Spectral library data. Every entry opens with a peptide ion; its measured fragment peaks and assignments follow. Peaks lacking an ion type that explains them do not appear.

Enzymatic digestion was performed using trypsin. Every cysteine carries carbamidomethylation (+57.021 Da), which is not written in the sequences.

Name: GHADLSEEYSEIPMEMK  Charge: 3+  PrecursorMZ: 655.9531
374.687 4 y6++
387.183 3 internal ADLS
389.185 2 y3-H2O+
407.192 4 y3+
411.170 4 b8-H2O++
536.220 8 b10-H2O++
538.227 5 y4+
545.222 6 b10++
563.250 5 b6-H2O+
564.250 32 y9++
581.266 8 b6+
600.738 3 b11-H2O++
635.286 100 y5+
710.302 22 b7+
748.365 27 y6+
839.352 39 b8+
877.410 25 y7+
964.449 9 y8+
1218.487 18 b11+
Confidence: 99%